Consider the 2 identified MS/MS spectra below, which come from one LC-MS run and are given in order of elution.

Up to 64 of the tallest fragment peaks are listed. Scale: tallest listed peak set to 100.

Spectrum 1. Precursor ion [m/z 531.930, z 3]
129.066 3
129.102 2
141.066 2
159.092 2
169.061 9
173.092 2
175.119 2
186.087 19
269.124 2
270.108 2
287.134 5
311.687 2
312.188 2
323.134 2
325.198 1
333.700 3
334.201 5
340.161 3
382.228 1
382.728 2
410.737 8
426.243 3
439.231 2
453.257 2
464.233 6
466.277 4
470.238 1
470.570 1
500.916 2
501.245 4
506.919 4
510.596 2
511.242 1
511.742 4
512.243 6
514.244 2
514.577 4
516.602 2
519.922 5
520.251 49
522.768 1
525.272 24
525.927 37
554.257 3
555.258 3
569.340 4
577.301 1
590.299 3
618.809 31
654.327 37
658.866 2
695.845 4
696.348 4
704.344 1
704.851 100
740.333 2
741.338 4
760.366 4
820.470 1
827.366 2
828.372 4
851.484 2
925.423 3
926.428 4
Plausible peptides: {"GQTAGELYQRWER": "90%"}
Elemental formula: C69H104N22O22
Share of listed intensity explained: 58%
Cleavages seen: 5 of 12
Precursor neutral mass: 1592.768 Da
Order not shown by the fragments: G1-Q2, E6-E12
Peak identities:
129.066 3 internal AG
129.102 2 n/a
141.066 2 n/a
159.092 2 immonium W
169.061 9 b2-17
173.092 2 internal TA
175.119 2 y1
186.087 19 b2
269.124 2 b3-18
270.108 2 b3-17
287.134 5 b3
311.687 2 n/a
312.188 2 n/a
323.134 2 n/a
325.198 1 n/a
333.700 3 n/a
334.201 5 n/a
340.161 3 b4-18
382.228 1 n/a
382.728 2 n/a
410.737 8 n/a
426.243 3 n/a
439.231 2 n/a
453.257 2 n/a
464.233 6 n/a
466.277 4 n/a
470.238 1 y11^3
470.570 1 y11^3 iso1
500.916 2 n/a
501.245 4 n/a
506.919 4 n/a
510.596 2 n/a
511.242 1 n/a
511.742 4 n/a
512.243 6 n/a
514.244 2 n/a
514.577 4 n/a
516.602 2 n/a
519.922 5 n/a
520.251 49 n/a
522.768 1 n/a
525.272 24 n/a
525.927 37 precursor-18^3
554.257 3 n/a
555.258 3 n/a
569.340 4 n/a
577.301 1 n/a
590.299 3 y8^2
618.809 31 y9^2
654.327 37 y10^2
658.866 2 n/a
695.845 4 y11-18^2
696.348 4 y11-18^2 iso1
704.344 1 n/a
704.851 100 y11^2
740.333 2 n/a
741.338 4 n/a
760.366 4 y12-17^2
820.470 1 n/a
827.366 2 n/a
828.372 4 n/a
851.484 2 n/a
925.423 3 n/a
926.428 4 n/a
Probable second peptide in the scan: PLRTTPPSWDYTR/3 at m/z 530.61, with y3 439.231, y4 554.257, b5 569.340, y5 740.333, y6 827.366

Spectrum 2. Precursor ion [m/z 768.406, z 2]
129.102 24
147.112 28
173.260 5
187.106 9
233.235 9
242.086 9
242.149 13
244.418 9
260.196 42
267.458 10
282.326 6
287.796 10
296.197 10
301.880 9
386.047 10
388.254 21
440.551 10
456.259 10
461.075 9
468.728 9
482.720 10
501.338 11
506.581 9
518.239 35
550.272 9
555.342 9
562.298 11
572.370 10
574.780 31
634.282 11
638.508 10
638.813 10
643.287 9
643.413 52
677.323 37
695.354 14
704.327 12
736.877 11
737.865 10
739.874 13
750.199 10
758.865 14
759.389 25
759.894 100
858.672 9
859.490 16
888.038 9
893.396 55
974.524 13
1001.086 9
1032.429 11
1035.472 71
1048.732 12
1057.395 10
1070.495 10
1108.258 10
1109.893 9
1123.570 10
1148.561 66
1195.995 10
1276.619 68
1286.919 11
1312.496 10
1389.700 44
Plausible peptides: {"RIYEDTDAALQLK": "99%"}
Elemental formula: C67H110N18O23
Share of listed intensity explained: 66%
Cleavages seen: 8 of 12
Precursor neutral mass: 1534.797 Da
Order not shown by the fragments: R1-E4, T6-D7
Peak identities:
129.102 24 y1-18
147.112 28 y1
173.260 5 n/a
187.106 9 n/a
233.235 9 n/a
242.086 9 n/a
242.149 13 internal LQ
244.418 9 n/a
260.196 42 y2
267.458 10 n/a
282.326 6 n/a
287.796 10 n/a
296.197 10 n/a
301.880 9 n/a
386.047 10 n/a
388.254 21 y3
440.551 10 n/a
456.259 10 n/a
461.075 9 n/a
468.728 9 n/a
482.720 10 b8^2
501.338 11 y4
506.581 9 n/a
518.239 35 b9^2
550.272 9 n/a
555.342 9 y5-17
562.298 11 b4
572.370 10 y5
574.780 31 b10^2
634.282 11 n/a
638.508 10 n/a
638.813 10 b11^2
643.287 9 n/a
643.413 52 y6
677.323 37 b5
695.354 14 b12^2
704.327 12 n/a
736.877 11 n/a
737.865 10 n/a
739.874 13 n/a
750.199 10 n/a
758.865 14 n/a
759.389 25 n/a
759.894 100 precursor-17^2
858.672 9 n/a
859.490 16 y8
888.038 9 n/a
893.396 55 b7
974.524 13 y9
1001.086 9 n/a
1032.429 11 n/a
1035.472 71 b9
1048.732 12 n/a
1057.395 10 n/a
1070.495 10 n/a
1108.258 10 n/a
1109.893 9 n/a
1123.570 10 n/a
1148.561 66 b10
1195.995 10 n/a
1276.619 68 b11
1286.919 11 n/a
1312.496 10 n/a
1389.700 44 b12

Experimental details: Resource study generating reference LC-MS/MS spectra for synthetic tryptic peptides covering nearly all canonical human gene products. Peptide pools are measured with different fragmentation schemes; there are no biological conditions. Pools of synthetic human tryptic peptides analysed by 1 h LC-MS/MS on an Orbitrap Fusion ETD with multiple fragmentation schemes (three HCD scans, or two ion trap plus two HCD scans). Experimental condition: run type: standard. The fragmentation method was HCD. These are synthetic peptides, not a digest.